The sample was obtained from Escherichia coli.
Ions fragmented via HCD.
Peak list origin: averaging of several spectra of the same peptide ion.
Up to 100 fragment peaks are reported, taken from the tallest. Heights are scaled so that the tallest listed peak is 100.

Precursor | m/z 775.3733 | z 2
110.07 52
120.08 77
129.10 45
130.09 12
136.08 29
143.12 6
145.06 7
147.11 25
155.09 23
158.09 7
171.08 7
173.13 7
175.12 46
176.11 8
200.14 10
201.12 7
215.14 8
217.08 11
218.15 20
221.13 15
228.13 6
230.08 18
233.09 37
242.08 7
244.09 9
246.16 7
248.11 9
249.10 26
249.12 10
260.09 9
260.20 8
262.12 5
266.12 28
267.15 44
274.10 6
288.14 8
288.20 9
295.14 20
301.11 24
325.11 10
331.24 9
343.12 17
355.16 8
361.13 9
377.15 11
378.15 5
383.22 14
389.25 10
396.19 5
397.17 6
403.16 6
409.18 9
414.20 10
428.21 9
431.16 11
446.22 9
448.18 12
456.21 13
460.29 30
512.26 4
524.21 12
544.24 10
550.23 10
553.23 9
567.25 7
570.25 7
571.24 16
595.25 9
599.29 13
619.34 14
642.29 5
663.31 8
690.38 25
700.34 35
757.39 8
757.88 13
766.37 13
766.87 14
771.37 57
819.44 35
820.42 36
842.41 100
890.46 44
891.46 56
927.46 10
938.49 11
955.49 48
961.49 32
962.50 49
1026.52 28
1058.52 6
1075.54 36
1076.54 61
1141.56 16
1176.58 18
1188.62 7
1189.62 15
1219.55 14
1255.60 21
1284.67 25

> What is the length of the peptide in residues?
Its length is 14 residues.

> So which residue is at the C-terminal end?
Arginine, i.e. R.

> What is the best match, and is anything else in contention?
FFNDALAATSEHAR
Assignment confidence: confident

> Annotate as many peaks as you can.
- 110.07: imm(H)
- 120.08: imm(F)
- 158.09: y(1)-NH3
- 175.12: y(1)
- 246.16: y(2)
- 267.15: a(2)
- 295.14: b(2)
- 301.11: int NDA
- 377.15: int FND
- 378.15: int FND iso1
- 383.22: y(3)
- 409.18: b(3)
- 414.20: int NDAL
- 448.18: int FNDA
- 512.26: y(4)
- 524.21: b(4)
- 567.25: a(5)
- 595.25: b(5)
- 599.29: y(5)
- 700.34: y(6)
- 766.37: parent-H2O 2+
- 766.87: parent-H2O 2+ iso1
- 771.37: y(7)
- 842.41: y(8)
- 955.49: y(9)
- 1026.52: y(10)
- 1141.56: y(11)
- 1255.60: y(12)

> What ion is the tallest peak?
m/z 842.41 is identified as y(8), representing the last 8 residues (AATSEHAR), charge 1+.

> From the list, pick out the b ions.
b2, b3, b4 and b5.

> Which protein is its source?
TDP-N-acetylfucosamine:lipid II N-acetylfucosaminyltransferase (wecF, P56258), residues 22 to 35.